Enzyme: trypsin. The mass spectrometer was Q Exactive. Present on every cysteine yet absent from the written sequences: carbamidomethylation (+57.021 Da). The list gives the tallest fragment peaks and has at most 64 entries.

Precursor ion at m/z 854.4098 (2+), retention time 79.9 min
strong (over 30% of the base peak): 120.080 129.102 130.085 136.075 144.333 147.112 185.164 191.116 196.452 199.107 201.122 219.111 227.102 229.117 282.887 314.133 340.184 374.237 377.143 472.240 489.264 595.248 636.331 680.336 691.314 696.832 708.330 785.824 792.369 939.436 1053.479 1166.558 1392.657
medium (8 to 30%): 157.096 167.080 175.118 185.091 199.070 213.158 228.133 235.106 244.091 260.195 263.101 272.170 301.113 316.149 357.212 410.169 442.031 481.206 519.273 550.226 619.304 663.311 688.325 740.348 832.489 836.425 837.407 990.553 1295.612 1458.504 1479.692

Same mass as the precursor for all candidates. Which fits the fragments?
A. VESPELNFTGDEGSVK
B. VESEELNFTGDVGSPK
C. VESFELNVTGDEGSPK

Option A.

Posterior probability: 99%
Fragment matches: 147.112 [y_1]; 519.273 [y_5]; 792.369 [y_8]; 939.436 [y_9]; 1053.479 [y_10]; 1166.558 [y_11]; 1295.612 [y_12]; 1392.657 [y_13]; 696.832 [y_13^2+]; 1479.692 [y_14]; 740.348 [y_14^2+]; 229.117 [b_2]; 316.149 [b_3]; 129.102 [y_1-H2O]; 130.085 [y_1-NH3]; 688.325 [y_13-NH3^2+]; 201.122 [a_2]; 314.133 [internal-ESP]; 340.184 [internal-PEL]; 120.080 [imm F]